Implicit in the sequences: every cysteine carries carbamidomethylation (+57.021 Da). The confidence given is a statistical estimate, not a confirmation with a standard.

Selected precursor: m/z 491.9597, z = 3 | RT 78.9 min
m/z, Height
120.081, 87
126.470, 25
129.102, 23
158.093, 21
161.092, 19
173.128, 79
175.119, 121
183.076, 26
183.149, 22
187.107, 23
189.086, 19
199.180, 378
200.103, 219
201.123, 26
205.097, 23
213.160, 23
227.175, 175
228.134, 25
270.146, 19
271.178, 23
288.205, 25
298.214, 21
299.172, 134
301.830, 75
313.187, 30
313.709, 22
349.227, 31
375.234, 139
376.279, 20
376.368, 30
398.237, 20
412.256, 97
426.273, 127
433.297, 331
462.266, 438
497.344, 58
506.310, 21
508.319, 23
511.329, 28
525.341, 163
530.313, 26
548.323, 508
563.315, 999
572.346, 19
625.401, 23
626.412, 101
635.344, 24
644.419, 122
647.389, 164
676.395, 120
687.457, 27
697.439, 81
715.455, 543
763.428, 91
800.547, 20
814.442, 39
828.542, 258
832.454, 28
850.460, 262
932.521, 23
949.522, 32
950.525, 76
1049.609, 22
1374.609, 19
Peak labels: 158.093 = y1-NH3, 161.092 = int TS-CO, 173.128 = int SI-CO, 175.119 = y1, 187.107 = int VS, 189.086 = int TS, 199.180 = a2, 200.103 = int AQ, 201.123 = int SI, 227.175 = b2, 228.134 = int QV, 271.178 = y2-NH3, 288.205 = y2, 298.214 = b3, 299.172 = int AQV, 313.187 = int IAQ, 375.234 = y3, 398.237 = int AQVV, 412.256 = int IAQV, 426.273 = b4, 462.266 = y4, 497.344 = a5, 508.319 = b5-NH3, 525.341 = b5, 563.315 = y5, 676.395 = y6, 763.428 = y7, 832.454 = y8-H2O, 850.460 = y8, 932.521 = y9-NH3, 949.522 = y9
Candidate peptides:
- LIAQVVSSITSSLR, 0.99
PTMs: none; Elemental formula: C64H116N18O21; Calculated monoisotopic mass: 1472.8562 Da; Precursor error: +0.7 ppm; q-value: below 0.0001; Protein match: Tubulin alpha chain (SMACR_04628, A0A8S9A4Y9); Residues: 231-244; Taxon: Sordaria macrospora; Measured neutral mass: 1472.857 Da; Order not shown by the fragments: none

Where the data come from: The sample material stems from Sordaria macrospora. Sample details: strain: R19027 (wild type); genotype: wild type; genome: PRJNA391581; material: mycelium; time: 7 days; medium: BMM liquid medium; method: trypsin digestion, pH 8. The peptides result from digestion with trypsin.